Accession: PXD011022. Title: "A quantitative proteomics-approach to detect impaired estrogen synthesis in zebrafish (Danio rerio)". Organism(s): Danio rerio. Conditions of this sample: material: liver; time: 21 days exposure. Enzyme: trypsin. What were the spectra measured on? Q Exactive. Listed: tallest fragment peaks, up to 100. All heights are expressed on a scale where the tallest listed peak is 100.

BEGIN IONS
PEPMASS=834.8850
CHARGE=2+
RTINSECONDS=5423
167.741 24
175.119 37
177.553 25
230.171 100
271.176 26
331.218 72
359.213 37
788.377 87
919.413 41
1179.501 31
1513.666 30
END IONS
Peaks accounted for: 175.119 y1 +R | 359.213 b1 +(+229.16)-E | 788.377 b4 +QWD | 919.413 b5 +M | 1179.501 b7 +ME | 271.176 y2-17 | 331.218 a1 | 230.171 intact tag
ID: (+229.16)-EQWDMMEAMIR - almost certain
Formula: C68[13C]4H114N17[15N]O21S3 | Monoisotopic mass: 1667.7673 Da | Precursor error: -7.1 ppm | Matched intensity: 85% | Bond coverage: 5 of 10 | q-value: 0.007 | Species: Danio rerio | Measured neutral mass: 1667.755 Da